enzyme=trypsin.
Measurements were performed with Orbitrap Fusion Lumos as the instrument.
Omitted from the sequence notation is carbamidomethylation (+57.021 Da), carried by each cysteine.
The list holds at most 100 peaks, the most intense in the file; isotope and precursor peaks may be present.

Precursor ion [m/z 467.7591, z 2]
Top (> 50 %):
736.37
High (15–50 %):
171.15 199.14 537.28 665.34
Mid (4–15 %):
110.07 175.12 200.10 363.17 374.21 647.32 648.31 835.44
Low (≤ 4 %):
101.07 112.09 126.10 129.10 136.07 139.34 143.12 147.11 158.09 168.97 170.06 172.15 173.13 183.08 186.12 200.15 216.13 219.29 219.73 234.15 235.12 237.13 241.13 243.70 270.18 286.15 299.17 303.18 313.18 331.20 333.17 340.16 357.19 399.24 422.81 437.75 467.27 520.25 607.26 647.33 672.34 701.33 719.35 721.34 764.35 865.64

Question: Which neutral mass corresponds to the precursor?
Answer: 933.504 Da, found by subtracting 1.00728 from the m/z and multiplying the difference by 2.

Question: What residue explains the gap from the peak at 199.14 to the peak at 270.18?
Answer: Difference 71.04, in line with alanine (A) (residue mass 71.04).

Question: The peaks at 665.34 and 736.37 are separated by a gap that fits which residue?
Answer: The gap equals 71.03 and corresponds to alanine (A), which has a residue mass of 71.04.

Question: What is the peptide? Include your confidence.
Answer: VVAQYAQR (prob. 99%)

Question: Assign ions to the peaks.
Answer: 736.37 (y6), 171.15 (a2), 537.28 (y4), 199.14 (b2), 665.34 (y5), 835.44 (y7), 175.12 (y1), 200.10 (int AQ), 374.21 (y3), 648.31 (y5-NH3), 363.17 (int AQY), 286.15 (y2-NH3), 719.35 (y6-NH3), 172.15 (a2 M+1), 357.19 (y3-NH3), 520.25 (y4-NH3), 303.18 (y2), 101.07 (imm. Q), 270.18 (b3), 158.09 (y1-NH3), 136.07 (imm. Y), 200.15 (b2 M+1), 299.17 (int VAQ), 333.17 (y5++), 112.09 (imm. R-NH3)

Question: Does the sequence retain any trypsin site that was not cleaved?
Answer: None present.